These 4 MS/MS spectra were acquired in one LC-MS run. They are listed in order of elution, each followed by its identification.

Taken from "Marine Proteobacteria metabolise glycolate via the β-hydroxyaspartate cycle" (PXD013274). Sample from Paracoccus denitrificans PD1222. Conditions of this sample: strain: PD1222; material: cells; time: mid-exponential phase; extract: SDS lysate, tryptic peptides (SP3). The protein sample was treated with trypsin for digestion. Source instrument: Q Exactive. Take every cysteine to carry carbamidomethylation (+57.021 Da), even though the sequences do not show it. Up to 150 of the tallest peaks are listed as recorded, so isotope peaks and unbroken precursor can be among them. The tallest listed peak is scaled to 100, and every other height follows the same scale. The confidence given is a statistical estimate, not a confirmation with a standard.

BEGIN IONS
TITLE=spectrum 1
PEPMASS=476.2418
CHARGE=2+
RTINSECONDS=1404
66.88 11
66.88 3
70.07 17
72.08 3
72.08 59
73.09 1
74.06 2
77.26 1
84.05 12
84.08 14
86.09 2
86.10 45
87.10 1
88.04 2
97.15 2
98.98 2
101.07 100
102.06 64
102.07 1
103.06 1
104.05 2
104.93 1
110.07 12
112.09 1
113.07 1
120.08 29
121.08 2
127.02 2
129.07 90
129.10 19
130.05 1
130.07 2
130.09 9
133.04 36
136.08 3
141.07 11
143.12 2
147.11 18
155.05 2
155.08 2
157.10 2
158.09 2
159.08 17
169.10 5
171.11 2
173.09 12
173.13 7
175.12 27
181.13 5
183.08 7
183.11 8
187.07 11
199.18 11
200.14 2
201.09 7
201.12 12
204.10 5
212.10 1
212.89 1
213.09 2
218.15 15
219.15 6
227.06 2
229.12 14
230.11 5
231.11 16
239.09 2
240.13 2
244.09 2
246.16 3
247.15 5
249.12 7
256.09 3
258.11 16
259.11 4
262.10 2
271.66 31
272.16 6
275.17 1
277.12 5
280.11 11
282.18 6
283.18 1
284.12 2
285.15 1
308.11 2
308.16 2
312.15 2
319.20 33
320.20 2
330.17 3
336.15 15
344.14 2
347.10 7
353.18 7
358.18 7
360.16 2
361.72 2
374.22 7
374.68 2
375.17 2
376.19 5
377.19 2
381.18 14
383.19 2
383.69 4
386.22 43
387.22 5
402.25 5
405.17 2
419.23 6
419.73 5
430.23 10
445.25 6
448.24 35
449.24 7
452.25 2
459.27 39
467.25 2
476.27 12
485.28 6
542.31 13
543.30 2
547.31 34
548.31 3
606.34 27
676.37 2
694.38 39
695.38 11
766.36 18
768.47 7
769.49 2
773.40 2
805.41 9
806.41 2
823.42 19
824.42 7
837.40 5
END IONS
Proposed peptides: {"GAEFVETAK": "99%"}
Peak identities: 72.08 = imm. V, 73.09 = imm. V+i, 74.06 = imm. T, 84.05 = imm. E-H2O, 84.08 = imm. K-NH3, 101.07 = a2, 102.06 = imm. E, 102.07 = a2+i, 103.06 = imm. E+i, 120.08 = imm. F, 121.08 = imm. F+i, 129.07 = b2, 129.10 = y1-H2O, 130.07 = b2+i, 130.09 = y1-NH3, 147.11 = y1, 155.08 = int TA-H2O, 173.09 = int TA, 183.08 = int AE-H2O, 200.14 = y2-H2O, 201.09 = int AE, 201.12 = y2-NH3, 218.15 = y2, 219.15 = int FV-CO, 229.12 = int VE, 230.11 = a3, 247.15 = int FV, 249.12 = int EF-CO, 258.11 = b3, 259.11 = int EF-H2O, 277.12 = int EF, 319.20 = y3, 320.20 = y3+i, 358.18 = int EFV-H2O, 376.19 = int EFV, 405.17 = b4, 430.23 = y4-H2O, 448.24 = y4, 449.24 = y4+i, 547.31 = y5, 548.31 = y5+i, 676.37 = y6-H2O, 694.38 = y6, 695.38 = y6+i, 805.41 = y7-H2O, 806.41 = y7-H2O+i, 823.42 = y7, 824.42 = y7+i
Probable second peptide in the scan: GECFGGVAR (2+), giving 175.12 = y1, 187.07 = b2, 246.16 = y2, 347.10 = b3, 402.25 = y4, 459.27 = y5, 606.34 = y6, 766.36 = y7

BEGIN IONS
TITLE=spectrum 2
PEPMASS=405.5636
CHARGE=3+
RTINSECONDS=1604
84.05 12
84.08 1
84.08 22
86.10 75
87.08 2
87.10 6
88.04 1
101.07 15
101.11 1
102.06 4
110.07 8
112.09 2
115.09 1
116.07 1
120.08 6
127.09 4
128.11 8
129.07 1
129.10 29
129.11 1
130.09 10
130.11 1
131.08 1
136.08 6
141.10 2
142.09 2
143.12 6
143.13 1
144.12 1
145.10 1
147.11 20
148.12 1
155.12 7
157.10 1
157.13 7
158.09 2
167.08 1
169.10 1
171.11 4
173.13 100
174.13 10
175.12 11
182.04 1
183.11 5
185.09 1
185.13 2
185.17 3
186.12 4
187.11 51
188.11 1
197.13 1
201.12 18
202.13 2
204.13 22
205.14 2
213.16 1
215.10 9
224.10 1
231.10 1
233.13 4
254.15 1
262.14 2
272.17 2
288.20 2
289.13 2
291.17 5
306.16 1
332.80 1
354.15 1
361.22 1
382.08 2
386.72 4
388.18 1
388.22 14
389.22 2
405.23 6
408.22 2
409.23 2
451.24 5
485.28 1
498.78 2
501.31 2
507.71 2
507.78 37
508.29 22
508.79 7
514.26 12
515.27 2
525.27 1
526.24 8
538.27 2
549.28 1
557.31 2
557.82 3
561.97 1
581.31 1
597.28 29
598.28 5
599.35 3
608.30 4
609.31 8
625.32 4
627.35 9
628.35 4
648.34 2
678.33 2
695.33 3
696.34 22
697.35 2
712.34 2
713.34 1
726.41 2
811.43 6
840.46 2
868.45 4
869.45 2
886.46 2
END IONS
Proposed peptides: {"TVLERDLPSGK": "99%"}
Peak identities: 84.05 = imm. E-H2O, 84.08 = imm. K-NH3, 86.10 = imm. L/I, 87.10 = imm. L/I+i, 88.04 = imm. D, 101.11 = imm. K, 102.06 = imm. E, 112.09 = imm. R-NH3, 129.10 = y1-H2O, 129.11 = imm. R, 130.09 = y1-NH3, 130.11 = y1-H2O+i, 147.11 = y1, 148.12 = y1+i, 157.10 = int PS-CO, 167.08 = int PS-H2O, 173.13 = a2, 174.13 = a2+i, 183.11 = b2-H2O, 185.09 = int PS, 185.17 = int VL-CO, 186.12 = y2-H2O, 187.11 = y2-NH3, 188.11 = y2-NH3+i, 201.12 = b2, 202.13 = b2+i, 204.13 = y2, 205.14 = y2+i, 213.16 = int VL, 291.17 = y3, 386.72 = y7^2, 388.22 = y4, 389.22 = y4+i, 451.24 = y8^2, 498.78 = y9-H2O^2, 501.31 = y5, 507.78 = y9^2, 508.29 = y9^2+i, 508.79 = y9^2+2i, 514.26 = int LERD, 515.27 = int LERD+i, 557.31 = y10^2, 599.35 = b5

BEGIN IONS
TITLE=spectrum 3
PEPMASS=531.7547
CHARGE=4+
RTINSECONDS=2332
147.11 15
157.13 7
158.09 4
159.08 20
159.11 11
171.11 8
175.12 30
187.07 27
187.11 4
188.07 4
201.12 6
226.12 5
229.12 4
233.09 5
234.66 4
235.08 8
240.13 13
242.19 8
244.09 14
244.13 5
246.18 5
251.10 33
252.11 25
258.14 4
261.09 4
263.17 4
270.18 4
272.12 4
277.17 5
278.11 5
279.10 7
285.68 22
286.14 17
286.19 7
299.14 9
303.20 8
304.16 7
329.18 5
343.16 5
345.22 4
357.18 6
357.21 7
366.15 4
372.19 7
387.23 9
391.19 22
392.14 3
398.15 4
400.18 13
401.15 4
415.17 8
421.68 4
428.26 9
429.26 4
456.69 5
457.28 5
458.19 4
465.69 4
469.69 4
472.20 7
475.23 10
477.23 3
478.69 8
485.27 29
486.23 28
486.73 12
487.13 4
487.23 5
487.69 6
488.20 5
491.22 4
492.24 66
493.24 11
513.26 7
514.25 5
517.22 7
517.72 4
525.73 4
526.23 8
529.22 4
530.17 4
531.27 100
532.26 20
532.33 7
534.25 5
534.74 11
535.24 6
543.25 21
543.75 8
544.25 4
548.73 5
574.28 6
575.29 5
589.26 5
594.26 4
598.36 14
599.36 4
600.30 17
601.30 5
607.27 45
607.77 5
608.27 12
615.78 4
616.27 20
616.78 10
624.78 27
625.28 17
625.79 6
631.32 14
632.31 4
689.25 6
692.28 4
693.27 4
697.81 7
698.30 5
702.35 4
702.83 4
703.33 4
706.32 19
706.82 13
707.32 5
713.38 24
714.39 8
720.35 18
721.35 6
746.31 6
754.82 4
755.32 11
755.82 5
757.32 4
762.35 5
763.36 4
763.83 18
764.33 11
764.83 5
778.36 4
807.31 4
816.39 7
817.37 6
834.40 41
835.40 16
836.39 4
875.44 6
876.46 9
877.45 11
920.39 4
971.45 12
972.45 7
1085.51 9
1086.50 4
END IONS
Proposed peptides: {"LKDAGLDYYNHNIDTSER": "99%"}
Peak identities: 158.09 = y1-NH3, 159.08 = int DA-CO, 171.11 = int GL, 175.12 = y1, 187.07 = int DA, 188.07 = int DA+i, 201.12 = int LD-CO, 229.12 = int LD, 242.19 = b2, 244.09 = int DAG, 244.13 = int KD, 251.10 = int DY-CO, 252.11 = int NH, 278.11 = int YN, 279.10 = int DY, 286.14 = int GLD, 304.16 = y2, 343.16 = int NID, 357.18 = int DAGL, 357.21 = b3, 366.15 = int NHN, 372.19 = int KDAG, 391.19 = y3, 415.17 = int YNH, 457.28 = a5, 477.23 = y8-H2O^2, 485.27 = b5, 486.23 = y8^2, 486.73 = y8^2+i, 487.23 = y8^2+2i, 492.24 = y4, 493.24 = y4+i, 529.22 = int YNHN, 534.25 = y9-H2O^2, 534.74 = y9-NH3^2, 535.24 = y9-NH3^2+i, 543.25 = y9^2, 543.75 = y9^2+i, 544.25 = y9^2+2i, 589.26 = y5-H2O, 598.36 = b6, 599.36 = b6+i, 607.27 = y5, 608.27 = y5+i, 615.78 = y10-H2O^2, 616.27 = y10-NH3^2, 616.78 = y10-NH3^2+i, 624.78 = y10^2, 625.28 = y10^2+i, 625.79 = y10^2+2i, 697.81 = y11-NH3^2, 702.35 = y6-H2O, 702.83 = b12^2, 703.33 = b12^2+i, 706.32 = y11^2, 706.82 = y11^2+i, 707.32 = y11^2+2i, 713.38 = b7, 714.39 = b7+i, 720.35 = y6, 721.35 = y6+i, 754.82 = y12-H2O^2, 755.32 = y12-NH3^2, 755.82 = y12-NH3^2+i, 763.83 = y12^2, 764.33 = y12^2+i, 764.83 = y12^2+2i, 816.39 = y7-H2O, 817.37 = y7-NH3, 834.40 = y7, 835.40 = y7+i, 876.46 = b8, 971.45 = y8, 972.45 = y8+i, 1085.51 = y9, 1086.50 = y9+i

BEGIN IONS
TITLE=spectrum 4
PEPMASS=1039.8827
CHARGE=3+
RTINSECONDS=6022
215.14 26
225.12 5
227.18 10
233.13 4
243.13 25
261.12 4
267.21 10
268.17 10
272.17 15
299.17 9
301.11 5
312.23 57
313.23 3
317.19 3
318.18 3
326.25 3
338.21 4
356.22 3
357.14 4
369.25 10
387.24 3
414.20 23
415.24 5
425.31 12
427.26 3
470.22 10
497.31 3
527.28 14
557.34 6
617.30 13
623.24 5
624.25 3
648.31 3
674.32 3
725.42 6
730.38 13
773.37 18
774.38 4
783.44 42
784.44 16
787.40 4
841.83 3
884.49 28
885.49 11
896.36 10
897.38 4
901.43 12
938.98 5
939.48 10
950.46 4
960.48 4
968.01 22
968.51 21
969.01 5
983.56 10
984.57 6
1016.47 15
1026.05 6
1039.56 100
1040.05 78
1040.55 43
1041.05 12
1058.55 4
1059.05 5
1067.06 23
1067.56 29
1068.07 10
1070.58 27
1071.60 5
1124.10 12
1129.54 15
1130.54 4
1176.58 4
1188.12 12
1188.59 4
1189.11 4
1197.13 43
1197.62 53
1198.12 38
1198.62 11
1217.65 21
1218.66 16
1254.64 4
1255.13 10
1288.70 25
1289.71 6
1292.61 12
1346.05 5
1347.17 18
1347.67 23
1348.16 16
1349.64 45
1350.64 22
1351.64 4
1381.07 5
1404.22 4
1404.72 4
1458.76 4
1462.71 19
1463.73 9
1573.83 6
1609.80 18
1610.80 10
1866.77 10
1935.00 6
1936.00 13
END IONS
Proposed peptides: {"VVILGQDPYPTPGHANGLAFSVTPETALPR": "90%"}
Peak identities: 227.18 = int IL, 233.13 = int PY-CO, 261.12 = int PY, 272.17 = y2, 299.17 = int LGQ, 301.11 = int GQD, 312.23 = b3, 313.23 = b3+i, 326.25 = int VIL, 414.20 = int LGQD, 425.31 = b4, 527.28 = y10-NH3^2, 557.34 = y5, 725.42 = b7, 783.44 = y7, 784.44 = y7+i, 884.49 = y8, 885.49 = y8+i, 968.01 = y19^2, 968.51 = y19^2+i, 969.01 = y19^2+2i, 983.56 = y9, 984.57 = y9+i, 1058.55 = y21-NH3^2, 1059.05 = y21-NH3^2+i, 1067.06 = y21^2, 1067.56 = y21^2+i, 1070.58 = y10, 1188.12 = y23-H2O^2, 1188.59 = y23-NH3^2, 1197.13 = y23^2, 1217.65 = y11, 1218.66 = y11+i, 1254.64 = y24^2, 1255.13 = y24^2+i, 1288.70 = y12, 1289.71 = y12+i, 1347.17 = y26^2, 1347.67 = y26^2+i, 1348.16 = y26^2+2i, 1935.00 = y19